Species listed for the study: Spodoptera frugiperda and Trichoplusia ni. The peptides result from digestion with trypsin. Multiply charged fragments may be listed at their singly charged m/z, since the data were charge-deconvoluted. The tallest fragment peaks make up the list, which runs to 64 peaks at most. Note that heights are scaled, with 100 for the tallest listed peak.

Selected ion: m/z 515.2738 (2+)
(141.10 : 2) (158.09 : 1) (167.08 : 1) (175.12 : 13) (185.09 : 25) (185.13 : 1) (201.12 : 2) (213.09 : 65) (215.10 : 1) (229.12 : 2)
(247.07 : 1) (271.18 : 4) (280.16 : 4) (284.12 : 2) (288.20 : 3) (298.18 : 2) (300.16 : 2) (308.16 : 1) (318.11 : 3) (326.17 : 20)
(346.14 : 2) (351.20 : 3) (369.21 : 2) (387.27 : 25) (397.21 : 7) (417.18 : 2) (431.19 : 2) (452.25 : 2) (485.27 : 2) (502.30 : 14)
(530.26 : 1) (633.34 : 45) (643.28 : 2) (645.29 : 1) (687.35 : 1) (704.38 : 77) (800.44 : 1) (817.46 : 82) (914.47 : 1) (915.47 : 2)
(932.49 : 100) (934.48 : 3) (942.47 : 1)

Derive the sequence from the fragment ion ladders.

A neutral mass of 1028.533 Da follows from the precursor at m/z 515.2738 with charge 2+.

y-ion series, C-terminus onward, starting at 19.018 (water plus a proton):
y1 175.12: +156.10 = R
y2 288.20: +113.08 = L/I
y3 387.27: +99.07 = V
y4 502.30: +115.03 = D
y5 633.34: +131.04 = M
y6 704.38: +71.04 = A
y7 817.46: +113.08 = L/I
y8 932.49: +115.03 = D
Mass difference, last y ion to MH+: 97.05 = P

With a proton (1.007) as the starting point, the b ladder from the N-terminus reads:
b2 213.09: +212.08 = a gap that may be D + P (this step gives no order)
b3 326.17: +113.08 = L/I
b4 397.21: +71.04 = A
b6 643.28: +246.07 = a gap that may be D + M (this step gives no order)
Gap from the last b ion to MH+ - H2O: 368.25 = a stretch that the mass alone does not identify

Assigned peptide PDLAMDVLR, theoretical mass 1028.532 Da. The ladders do not distinguish L from I.

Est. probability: 99%
Ion assignments:
175.12  y1+
288.20  y2+
387.27  y3+
502.30  y4+
633.34  y5+
704.38  y6+
817.46  y7+
932.49  y8+
213.09  b2+
326.17  b3+
397.21  b4+
643.28  b6+
158.09  y1-NH3+
271.18  y2-NH3+
485.27  y4-NH3+
687.35  y6-NH3+
800.44  y7-NH3+
914.47  y8-H2O+
915.47  y8-NH3+
308.16  b3-H2O+
185.09  a2+
298.18  a3+
369.21  a4+
185.13  LA internal
201.12  DL-CO internal
215.10  DV internal
229.12  DL internal
247.07  MD internal
300.16  DLA internal
318.11  AMD internal
346.14  MDV internal
417.18  AMDV internal
431.19  DLAM internal